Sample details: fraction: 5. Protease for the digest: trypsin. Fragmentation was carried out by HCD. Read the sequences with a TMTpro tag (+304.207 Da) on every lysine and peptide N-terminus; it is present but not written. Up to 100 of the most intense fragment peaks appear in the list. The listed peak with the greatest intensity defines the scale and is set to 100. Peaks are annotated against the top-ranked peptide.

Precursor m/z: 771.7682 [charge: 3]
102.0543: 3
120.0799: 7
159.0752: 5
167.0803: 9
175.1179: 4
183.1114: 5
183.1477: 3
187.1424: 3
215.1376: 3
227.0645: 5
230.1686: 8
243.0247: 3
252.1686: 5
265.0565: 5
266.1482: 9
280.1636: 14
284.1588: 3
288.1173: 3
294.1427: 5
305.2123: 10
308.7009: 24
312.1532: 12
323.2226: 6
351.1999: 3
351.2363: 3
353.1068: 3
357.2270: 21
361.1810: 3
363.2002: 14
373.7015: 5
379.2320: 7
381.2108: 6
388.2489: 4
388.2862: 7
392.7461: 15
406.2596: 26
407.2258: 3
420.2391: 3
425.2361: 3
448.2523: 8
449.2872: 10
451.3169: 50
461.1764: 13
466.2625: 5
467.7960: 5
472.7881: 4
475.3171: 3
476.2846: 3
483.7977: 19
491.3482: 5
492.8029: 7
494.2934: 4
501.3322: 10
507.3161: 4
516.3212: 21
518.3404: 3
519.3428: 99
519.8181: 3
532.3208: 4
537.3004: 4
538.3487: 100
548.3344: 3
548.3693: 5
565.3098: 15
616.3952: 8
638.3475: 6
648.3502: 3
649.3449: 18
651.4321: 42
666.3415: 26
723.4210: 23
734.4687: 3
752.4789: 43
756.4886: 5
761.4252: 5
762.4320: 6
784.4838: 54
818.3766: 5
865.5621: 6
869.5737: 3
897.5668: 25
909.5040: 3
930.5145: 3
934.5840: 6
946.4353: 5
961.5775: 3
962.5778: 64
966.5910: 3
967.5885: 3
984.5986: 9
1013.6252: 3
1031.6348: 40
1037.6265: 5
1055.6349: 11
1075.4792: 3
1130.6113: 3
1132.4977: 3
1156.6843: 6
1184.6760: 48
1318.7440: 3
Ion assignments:
538.35 y2
519.34 b2
784.48 b5
451.32 y1
1184.68 b9
752.48 y4
651.43 y3
1031.63 y7-H3PO4
406.26 b1
897.57 b6
516.32 y7-H3PO4^2+
565.31 y7^2+
1055.63 b8
305.21 whole tag
501.33 b2-H2O
984.60 b7
266.15 int(PPA)
616.40 b3
379.23 int(LPPA)
1156.68 a9
865.56 y5
934.58 y6-H3PO4
159.08 int(SA)
467.80 y6-H3PO4^2+
265.06 int(PS(+79.97))
491.35 a2
466.26 int(PPAIS)
756.49 a5
1037.63 b8-H2O
537.30 int(PPAISA)
869.57 a6
215.14 int(IT)
102.05 Imm-E
288.12 int(SAE)
967.59 b7-H2O isotope
966.59 b7-H2O
734.47 y4-H2O
187.14 int(IT-CO)
1318.74 y10-H3PO4
Plausible peptides:
1. TLPPAISAEPS(+79.97)ITLSK	99%
Modified residues: phosphorylation on S11; Elemental formula: C89[13C]14H176N19[15N]4O33P; Calculated mass: 2312.2890 Da; Precursor mass error: -2.7 ppm; Intensity explained: 60%; Backbone bonds with an ion: 13 of 15; Precursor neutral mass: 2312.283 Da